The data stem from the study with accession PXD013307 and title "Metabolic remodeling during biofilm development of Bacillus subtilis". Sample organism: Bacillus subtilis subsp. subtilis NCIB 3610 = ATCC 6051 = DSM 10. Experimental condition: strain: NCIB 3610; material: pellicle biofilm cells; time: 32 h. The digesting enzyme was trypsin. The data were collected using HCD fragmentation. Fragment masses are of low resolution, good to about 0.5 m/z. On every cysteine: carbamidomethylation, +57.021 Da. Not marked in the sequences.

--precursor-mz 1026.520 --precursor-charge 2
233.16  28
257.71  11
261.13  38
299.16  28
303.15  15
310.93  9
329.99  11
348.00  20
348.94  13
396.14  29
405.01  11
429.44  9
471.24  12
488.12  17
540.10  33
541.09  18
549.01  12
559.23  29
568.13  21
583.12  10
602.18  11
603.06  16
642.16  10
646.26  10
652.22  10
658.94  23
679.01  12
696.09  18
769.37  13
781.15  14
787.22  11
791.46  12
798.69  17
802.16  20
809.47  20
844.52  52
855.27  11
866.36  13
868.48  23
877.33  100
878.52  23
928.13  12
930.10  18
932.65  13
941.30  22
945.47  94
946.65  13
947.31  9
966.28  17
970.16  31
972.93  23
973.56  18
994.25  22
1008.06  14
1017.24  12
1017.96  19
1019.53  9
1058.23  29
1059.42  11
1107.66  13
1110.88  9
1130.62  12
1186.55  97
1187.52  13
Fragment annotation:
303.15,y3
488.12,y5
602.18,y6
787.22,y8
844.52,y9
945.47,y10
1186.55,y13
877.33,y18^2+
970.16,y20^2+
299.16,b3
396.14,b4
559.23,b5
646.26,b6
866.36,b8
994.25,b10
1107.66,b11
471.24,y5-NH3
642.16,y7-NH3
769.37,y8-H2O
946.65,y10 iso1
1187.52,y13 iso1
Suggested sequence: IGKPYSGYGAITGQGNGQGAR [0.99]
PTMs: none
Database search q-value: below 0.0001
Organism: Bacillus subtilis